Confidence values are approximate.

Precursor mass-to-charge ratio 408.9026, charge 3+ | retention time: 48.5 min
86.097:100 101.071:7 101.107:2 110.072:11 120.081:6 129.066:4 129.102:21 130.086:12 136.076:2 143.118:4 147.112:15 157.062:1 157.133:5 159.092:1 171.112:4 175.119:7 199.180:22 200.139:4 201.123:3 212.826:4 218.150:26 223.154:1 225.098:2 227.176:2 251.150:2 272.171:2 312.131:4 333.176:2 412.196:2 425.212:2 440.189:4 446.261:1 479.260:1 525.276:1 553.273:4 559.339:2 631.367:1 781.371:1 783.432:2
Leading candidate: LLGASSHILDAK - 99%
Molecular formula: C54H93N15O17
Theoretical neutral mass: 1223.6874 Da
Intensity explained: 86%
Cleavages seen: 7 of 11
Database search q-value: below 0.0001
Residues whose order the peaks leave open: G3-S5, S6-H7
Marked peaks:
Imm-L/I 86.097
y2 218.150
a2 199.180
y1-H2O 129.102
y1 147.112
y1-NH3 130.086
Imm-H 110.072
internal GA-CO 101.071
y2-H2O 200.139
internal LG-CO 143.118
internal GA 129.066
internal LG 171.112
internal SSH 312.131
y2-NH3 201.123
internal SH 225.098
y5 559.339
b2 227.176
y3 333.176
internal HI 251.150
y7 783.432
internal SSHI 425.212
Imm-K 101.107
internal HI-CO 223.154
y4 446.261
internal HILD 479.260

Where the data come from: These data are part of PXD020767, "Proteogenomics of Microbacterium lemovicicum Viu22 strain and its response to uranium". Sample: Microbacterium sp. LEw-1055. Recorded for this sample: strain: Viu22. The proteins had been digested by trypsin. Source instrument: Q Exactive HF.